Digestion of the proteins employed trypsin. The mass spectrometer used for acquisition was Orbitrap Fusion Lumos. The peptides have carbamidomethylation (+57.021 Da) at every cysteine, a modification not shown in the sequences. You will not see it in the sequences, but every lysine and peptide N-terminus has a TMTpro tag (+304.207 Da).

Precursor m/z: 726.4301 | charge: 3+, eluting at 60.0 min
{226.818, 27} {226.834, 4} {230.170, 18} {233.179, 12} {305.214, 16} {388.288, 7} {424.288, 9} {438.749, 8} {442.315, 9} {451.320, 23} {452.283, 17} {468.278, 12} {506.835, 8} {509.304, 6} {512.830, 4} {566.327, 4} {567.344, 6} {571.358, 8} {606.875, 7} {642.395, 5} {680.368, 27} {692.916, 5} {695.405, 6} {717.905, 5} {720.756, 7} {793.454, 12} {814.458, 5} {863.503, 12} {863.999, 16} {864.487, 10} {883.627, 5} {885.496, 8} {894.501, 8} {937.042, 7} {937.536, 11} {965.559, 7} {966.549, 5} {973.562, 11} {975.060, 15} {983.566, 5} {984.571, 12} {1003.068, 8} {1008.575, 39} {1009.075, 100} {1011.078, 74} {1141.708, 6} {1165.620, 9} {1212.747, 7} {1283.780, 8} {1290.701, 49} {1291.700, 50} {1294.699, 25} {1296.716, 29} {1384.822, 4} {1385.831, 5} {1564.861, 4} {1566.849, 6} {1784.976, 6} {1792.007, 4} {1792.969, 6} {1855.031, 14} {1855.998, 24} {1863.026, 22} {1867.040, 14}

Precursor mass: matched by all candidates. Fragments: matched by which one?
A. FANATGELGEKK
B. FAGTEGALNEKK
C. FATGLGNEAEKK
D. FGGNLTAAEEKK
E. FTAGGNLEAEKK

Selected: D, FGGNLTAAEEKK. Counting the matched b and y ions gives 8 for A, 8 for B, 10 for C, 20 for D and 10 for E.

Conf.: secure
Matched peaks: y1 at 451.320, y2 at 883.627, y2 2+ at 442.315, y3 2+ at 506.835, y4 at 1141.708, y4 2+ at 571.358, y5 at 1212.747, y5 2+ at 606.875, y6 at 1283.780, y6 2+ at 642.395, y7 at 1384.822, y7 2+ at 692.916, y11 2+ at 863.503, b1 at 452.283, b2 at 509.304, b3 at 566.327, b4 at 680.368, b5 at 793.454, b6 at 894.501, b9 at 1165.620, a1 at 424.288, parent-NH3 3+ at 720.756, cleaved tag at 305.214, y11 2+ M+1 at 863.999, y7 M+1 at 1385.831